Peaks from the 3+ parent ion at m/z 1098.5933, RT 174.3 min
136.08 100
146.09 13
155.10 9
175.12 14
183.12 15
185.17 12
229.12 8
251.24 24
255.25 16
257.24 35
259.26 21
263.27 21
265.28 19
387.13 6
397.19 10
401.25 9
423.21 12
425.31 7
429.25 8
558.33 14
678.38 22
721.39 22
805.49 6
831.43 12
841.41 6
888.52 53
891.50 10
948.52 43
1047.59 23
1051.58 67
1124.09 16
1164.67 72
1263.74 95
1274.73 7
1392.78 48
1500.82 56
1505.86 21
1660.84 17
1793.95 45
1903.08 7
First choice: [+304.2071]-LMEPIYLVEIQC[+57.0215]PEQVVGGIYGVLNR
Conf.: high, 99%
PTMs: a TMTpro tag on the N-terminus and carbamidomethylation on C12; Formula: C143[13C]7H242N34[15N]2O42S2; Calculated monoisotopic mass: 3292.7524 Da; Error: +1.7 ppm; Intensity explained: 73%; Cleavages seen: 16 of 25; Measured neutral mass: 3292.758 Da; Residues whose order the peaks leave open: L1-E3, P4-I5, P13-E14, Q15-V16, G19-I20, G22-N25
Peak annotations:
| m/z | ion |
|---|---|
| 175.12 | y1 |
| 558.33 | y5 |
| 721.39 | y6 |
| 891.50 | y8 |
| 948.52 | y9 |
| 1047.59 | y10 |
| 1274.73 | y12 |
| 1500.82 | y14 |
| 1660.84 | y15 |
| 678.38 | b3 |
| 888.52 | b5 |
| 1051.58 | b6 |
| 1164.67 | b7 |
| 1263.74 | b8 |
| 1392.78 | b9 |
| 1505.86 | b10 |
| 1793.95 | b12 |
| 229.12 | int VE |
| 387.13 | int C[+57.0215]PE |
| 136.08 | immonium Y |

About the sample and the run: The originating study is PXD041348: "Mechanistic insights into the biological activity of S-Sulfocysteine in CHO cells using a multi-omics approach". The sample originates from Cricetulus griseus. Recorded for this sample: run type: fraction series; strain: CHO-K1 GS; material: cells; extract: tryptic peptides, high pH reversed-phase fraction; fraction: fraction 4. Proteolysis: trypsin. The instrument used was timsTOF Pro.